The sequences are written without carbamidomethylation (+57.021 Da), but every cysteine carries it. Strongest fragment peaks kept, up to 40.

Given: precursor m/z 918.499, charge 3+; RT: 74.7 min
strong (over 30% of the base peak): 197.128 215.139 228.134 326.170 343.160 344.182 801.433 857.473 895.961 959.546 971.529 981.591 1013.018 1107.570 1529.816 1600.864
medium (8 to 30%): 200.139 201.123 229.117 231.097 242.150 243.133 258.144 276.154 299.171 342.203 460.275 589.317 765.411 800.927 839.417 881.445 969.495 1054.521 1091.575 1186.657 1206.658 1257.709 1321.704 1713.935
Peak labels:
276.15  y2
460.28  y4
589.32  y5
959.55  y8
1186.66  y10
1257.71  y11
1529.82  y14
765.41  y14(2+)
1600.86  y15
800.93  y15(2+)
1713.94  y16
857.47  y16(2+)
971.53  y18(2+)
215.14  b2
344.18  b3
258.14  y2-H2O
197.13  b2-H2O
326.17  b3-H2O
1206.66  b11-H2O
200.14  internal-NI-CO
201.12  internal-ID-CO
228.13  internal-NI
229.12  internal-ID
231.10  internal-TE
242.15  internal-LQ
243.13  internal-EL
299.17  internal-ANI
342.20  internal-IDL
343.16  internal-NID
801.43  y15(2+) iso1
Best hit: LTELQNIDLLASNAANIEKLEALEK (99%)
Mods: none | Calculated monoisotopic mass: 2752.4858 Da | Matched intensity: 79% | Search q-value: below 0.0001

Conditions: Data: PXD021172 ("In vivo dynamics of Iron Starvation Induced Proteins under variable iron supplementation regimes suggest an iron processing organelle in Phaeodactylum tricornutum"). This sample is of Phaeodactylum tricornutum origin. Sample conditions: material: cells. Digest: trypsin. The instrument in this experiment was Q Exactive Plus.